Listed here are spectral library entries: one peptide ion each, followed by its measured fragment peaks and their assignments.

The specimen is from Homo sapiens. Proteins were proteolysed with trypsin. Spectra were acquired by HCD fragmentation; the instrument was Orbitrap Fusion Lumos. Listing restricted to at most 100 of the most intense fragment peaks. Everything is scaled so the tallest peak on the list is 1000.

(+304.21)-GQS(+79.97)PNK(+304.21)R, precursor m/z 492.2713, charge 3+
112.087:56 Imm-R-NH3
158.093:50 y(1)-NH3
167.082:47
175.119:389 y(1)
230.170:197
233.181:112
250.119:41
272.172:64
304.214:64 y(2)++
305.215:234 tag ion
306.178:280
314.691:110
334.241:36 a(1)
352.723:66 y(3)-NH3++
362.236:302 b(1)
379.263:57
388.288:146
400.757:39
401.249:103 y(4)-NH3++
409.763:1000 y(4)++
445.590:38
453.610:61
459.597:56
459.614:623 p-H3PO4+++
462.300:91 a(2)
465.617:510
490.295:247 b(2)
504.347:57
508.303:38 y(6)-H3PO4++
536.814:45
559.317:782 b(3)-H3PO4
572.830:49
574.335:74
577.327:258
590.395:80 y(2)-NH3
599.345:36
599.837:164
601.343:79
602.846:93
608.324:52
608.349:477
608.848:582
610.354:351
610.856:379
611.357:416
617.354:244
617.853:279
619.359:196
620.363:223
640.356:68
643.366:36
644.366:37
644.406:37 int PNK(+304.21)
646.374:51
657.382:203
658.380:230
660.392:104
661.392:138
662.396:151
663.399:180
704.438:74 y(3)-NH3
715.405:39
770.413:57 b(5)-H3PO4
787.439:40
801.491:45 y(4)-NH3
818.518:60 y(4)
887.539:42 y(5)-H3PO4
966.491:37
983.516:52
990.536:36
992.544:49
1020.505:38
1037.528:149
1043.548:73
1047.558:82
1049.564:103
1054.554:547
1056.550:609
1058.554:83
1060.574:265
1062.573:363
1064.583:374
1066.589:439
1068.588:390
1072.563:170
1074.560:197
1076.566:41
1078.584:106
1080.584:120
1082.594:107
1083.552:83
1084.542:66
1084.601:129
1085.549:71
1086.599:122
1088.569:69
1090.568:85
1092.578:96
1094.583:87
1096.583:64
Reliability: almost certain, 99%

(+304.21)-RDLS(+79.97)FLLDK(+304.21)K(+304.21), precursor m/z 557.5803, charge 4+
110.071:129
120.081:236 Imm-F
155.081:124
175.119:179
181.580:406
230.170:333
231.161:89 b(1)++
232.177:82
233.180:170
252.682:259
288.675:760 b(2)++
305.214:525 tag ion
331.220:82
379.728:876 b(4)-H3PO4++
388.288:425
403.741:107
430.751:530
439.264:207
442.315:248 y(2)++
444.289:93
444.748:93
448.269:75
451.320:678 y(1)
453.262:295 b(5)-H3PO4++
461.304:79
495.807:282
499.828:272 y(3)++
509.804:143 b(6)-H3PO4++
524.977:87
532.836:78
533.087:1000 p-H3PO4++++
537.590:193
548.336:89
552.348:86
559.315:172 b(2)-NH3
566.346:68 b(7)-H3PO4++
576.343:98 b(2)
609.044:132
612.912:153 y(5)++
623.859:372 b(8)-H3PO4++
633.057:72
634.059:142
651.064:77
652.065:78
653.065:97
656.735:297
657.068:623
658.407:354
663.071:95
664.411:72
672.399:86 b(3)-NH3
686.447:96 y(6)++
689.424:72 b(3)
722.480:70
723.483:84
727.500:113
738.378:83
741.422:99
758.448:67 b(4)-H3PO4
777.500:83 y(8)-H3PO4++
835.004:80
837.515:68
842.527:82
864.511:99
869.009:106
873.024:79
877.519:84
888.490:122
895.522:146
896.517:165
898.523:67
900.532:130
902.037:97
904.030:477
905.029:560
905.519:144 b(5)-H3PO4
907.040:331
909.044:498
914.034:201
919.053:75
919.531:149
923.044:77
924.042:85
951.595:98
990.607:138
1018.601:99 b(6)-H3PO4
1085.573:78
1088.580:68
1091.597:79
1092.590:81
1103.690:105
1211.755:70
1229.683:69
1246.711:413 b(8)-H3PO4
1263.737:81
1264.717:75
1645.921:84
1648.922:159
1660.956:84
1663.968:109
Reliability: almost certain, 99%